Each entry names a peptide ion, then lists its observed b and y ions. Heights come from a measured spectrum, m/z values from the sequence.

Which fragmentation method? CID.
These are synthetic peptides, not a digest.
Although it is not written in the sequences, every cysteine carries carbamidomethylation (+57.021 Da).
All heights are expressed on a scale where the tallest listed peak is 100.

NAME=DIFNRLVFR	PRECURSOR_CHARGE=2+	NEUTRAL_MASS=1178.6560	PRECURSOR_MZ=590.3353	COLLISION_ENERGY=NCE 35
| peak_mz | Abundance | annotation |
| ----- | ----- | ----- |
| 1005.552 | 7 | b8 |
| 858.483 | 7 | b7 |
| 759.415 | 3 | b6 |
| 646.331 | 3 | b5 |
| 534.340 | 8 | y4 |
| 532.822 | 100 | y8^2+ |
| 476.280 | 4 | y7^2+ |
| 421.256 | 3 | y3 |
| 322.187 | 3 | y2 |
| 175.119 | 2 | y1 |

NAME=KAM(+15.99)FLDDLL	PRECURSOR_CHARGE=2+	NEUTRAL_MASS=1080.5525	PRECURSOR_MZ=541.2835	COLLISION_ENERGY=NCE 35
| peak_mz | Abundance | annotation |
| ----- | ----- | ----- |
| 950.465 | 100 | b8 |
| 882.428 | 1 | y7 |
| 837.381 | 47 | b7 |
| 735.392 | 9 | y6 |
| 722.354 | 11 | b6 |
| 607.327 | 22 | b5 |
| 588.324 | 2 | y5 |
| 494.243 | 5 | b4 |
| 475.736 | 74 | b8^2+ |
| 475.240 | 11 | y4 |
| 419.194 | 8 | b7^2+ |
| 360.213 | 3 | y3 |
| 347.175 | 9 | b3 |
| 245.186 | 4 | y2 |

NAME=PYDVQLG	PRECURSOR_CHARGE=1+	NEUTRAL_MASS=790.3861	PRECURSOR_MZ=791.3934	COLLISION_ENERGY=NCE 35
| peak_mz | Abundance | annotation |
| ----- | ----- | ----- |
| 716.361 | 100 | b6 |
| 603.277 | 47 | b5 |
| 531.277 | 1 | y5 |
| 475.219 | 23 | b4 |
| 376.150 | 29 | b3 |
| 317.182 | 3 | y3 |
| 261.123 | 2 | b2 |

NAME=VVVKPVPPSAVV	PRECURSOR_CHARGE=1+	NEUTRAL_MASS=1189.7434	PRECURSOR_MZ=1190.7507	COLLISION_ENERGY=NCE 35
| peak_mz | Abundance | annotation |
| ----- | ----- | ----- |
| 1091.682 | 4 | y11 |
| 1073.672 | 24 | b11 |
| 992.614 | 8 | y10 |
| 974.603 | 12 | b10 |
| 903.566 | 4 | b9 |
| 893.545 | 31 | y9 |
| 765.451 | 25 | y8 |
| 719.481 | 2 | b7 |
| 668.398 | 1 | y7 |
| 622.429 | 18 | b6 |
| 569.329 | 100 | y6 |
| 523.360 | 3 | b5 |
| 472.277 | 2 | y5 |

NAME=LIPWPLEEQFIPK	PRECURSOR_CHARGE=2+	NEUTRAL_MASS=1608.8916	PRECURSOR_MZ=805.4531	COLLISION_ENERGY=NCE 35
| peak_mz | Abundance | annotation |
| ----- | ----- | ----- |
| 1383.731 | 3 | y11 |
| 1366.741 | 2 | b11 |
| 1100.599 | 16 | y9 |
| 692.369 | 100 | y11^2+ |
| 550.803 | 1 | y9^2+ |

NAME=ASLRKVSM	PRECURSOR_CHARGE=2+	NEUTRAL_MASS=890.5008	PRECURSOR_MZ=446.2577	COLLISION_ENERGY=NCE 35
| peak_mz | Abundance | annotation |
| ----- | ----- | ----- |
| 820.471 | 2 | y7 |
| 742.457 | 14 | b7 |
| 733.439 | 10 | y6 |
| 655.425 | 100 | b6 |
| 620.355 | 10 | y5 |
| 556.357 | 38 | b5 |
| 464.254 | 6 | y4 |
| 428.262 | 26 | b4 |
| 410.739 | 31 | y7^2+ |
| 371.732 | 48 | b7^2+ |
| 367.223 | 21 | y6^2+ |
| 336.159 | 8 | y3 |
| 328.216 | 39 | b6^2+ |
| 310.681 | 5 | y5^2+ |
| 278.682 | 4 | b5^2+ |
| 237.090 | 64 | y2 |
| 159.076 | 6 | b2 |
| 150.058 | 20 | y1 |

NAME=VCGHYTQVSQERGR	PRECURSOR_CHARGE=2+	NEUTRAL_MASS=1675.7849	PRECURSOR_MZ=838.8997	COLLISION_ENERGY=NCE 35
| peak_mz | Abundance | annotation |
| ----- | ----- | ----- |
| 1502.681 | 20 | b13 |
| 1445.659 | 20 | b12 |
| 1417.693 | 7 | y12 |
| 1289.558 | 70 | b11 |
| 1223.613 | 17 | y10 |
| 1160.515 | 13 | b10 |
| 1060.549 | 27 | y9 |
| 1032.457 | 13 | b9 |
| 959.502 | 13 | y8 |
| 945.425 | 73 | b8 |
| 846.356 | 30 | b7 |
| 831.443 | 20 | y7 |
| 789.366 | 50 | y13^2+ |
| 751.844 | 13 | b13^2+ |
| 732.375 | 23 | y6 |
| 723.333 | 13 | b12^2+ |
| 718.298 | 27 | b6 |
| 709.350 | 100 | y12^2+ |
| 680.839 | 47 | y11^2+ |
| 645.343 | 7 | y5 |
| 617.250 | 67 | b5 |
| 612.310 | 20 | y10^2+ |
| 530.778 | 3 | y9^2+ |
| 517.284 | 3 | y4 |
| 454.187 | 40 | b4 |
| 388.242 | 50 | y3 |